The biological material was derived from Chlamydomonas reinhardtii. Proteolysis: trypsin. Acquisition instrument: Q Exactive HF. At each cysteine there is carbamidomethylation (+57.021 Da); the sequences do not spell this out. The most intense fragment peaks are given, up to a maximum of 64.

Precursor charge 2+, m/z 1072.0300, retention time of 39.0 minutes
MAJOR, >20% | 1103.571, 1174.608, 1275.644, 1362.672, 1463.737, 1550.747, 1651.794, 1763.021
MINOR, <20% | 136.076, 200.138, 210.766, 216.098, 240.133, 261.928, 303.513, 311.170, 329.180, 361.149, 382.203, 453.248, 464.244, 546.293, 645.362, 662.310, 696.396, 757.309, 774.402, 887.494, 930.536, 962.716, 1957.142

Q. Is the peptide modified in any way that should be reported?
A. No, none.

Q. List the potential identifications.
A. YTNITSTSTASELEVGGSGLR
Match confidence: almost certain

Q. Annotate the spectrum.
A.
* 136.076 = immonium Y
* 216.098 = internal TN
* 311.170 = internal TNI-H2O
* 329.180 = internal TNI
* 361.149 = b3-H2O
* 546.293 = y6
* 645.362 = y7
* 662.310 = b6-H2O
* 774.402 = y8
* 887.494 = y9
* 1103.571 = y11
* 1174.608 = y12
* 1275.644 = y13
* 1362.672 = y14
* 1463.737 = y15
* 1550.747 = y16
* 1651.794 = y17

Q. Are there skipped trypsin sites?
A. It has none.

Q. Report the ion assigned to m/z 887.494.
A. m/z: 887.494 | Ion: y9 | Description: the last 9 residues (LEVGGSGLR), charge 1+

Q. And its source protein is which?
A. RNA helicase (CHLRE_06g306850v5, A0A2K3DRJ8), residues 202 to 222.